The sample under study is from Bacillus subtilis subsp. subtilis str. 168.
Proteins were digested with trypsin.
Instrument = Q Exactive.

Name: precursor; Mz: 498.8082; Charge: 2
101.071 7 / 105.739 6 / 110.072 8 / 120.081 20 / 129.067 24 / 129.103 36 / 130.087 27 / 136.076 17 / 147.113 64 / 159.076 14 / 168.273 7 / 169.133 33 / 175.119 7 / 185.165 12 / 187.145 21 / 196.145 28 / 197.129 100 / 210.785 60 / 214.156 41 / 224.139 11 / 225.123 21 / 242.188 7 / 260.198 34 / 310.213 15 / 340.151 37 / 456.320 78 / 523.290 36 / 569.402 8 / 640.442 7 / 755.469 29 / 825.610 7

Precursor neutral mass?
Using (m/z − 1.00728) × 2, the mass is 995.602 Da.

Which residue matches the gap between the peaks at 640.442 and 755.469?
The gap equals 115.027 and corresponds to aspartate (D), which has a residue mass of 115.027.

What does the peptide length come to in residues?
Its length is 9 residues.

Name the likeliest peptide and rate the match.
QIDALPVIK (0.99)

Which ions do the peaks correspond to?
* 101.071 = a1
* 129.103 = y1-18
* 130.087 = y1-17
* 147.113 = y1
* 169.133 = int(PV-28)
* 197.129 = int(PV)
* 214.156 = a2
* 224.139 = b2-18
* 225.123 = b2-17
* 242.188 = y2-18
* 260.198 = y2
* 310.213 = int(LPV)
* 340.151 = b3-17
* 456.320 = y4
* 523.290 = b5-18
* 569.402 = y5
* 640.442 = y6
* 755.469 = y7

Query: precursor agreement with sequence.
Calculated m/z: 498.8080; error: +0.3 ppm.

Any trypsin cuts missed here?
None were missed.

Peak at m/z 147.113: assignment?
At m/z 147.113: y1, corresponding to the last residue (K), charge 1+.

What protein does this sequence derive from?
Transcriptional repressor CcpN (ccpN, O34994), residues 174 to 182.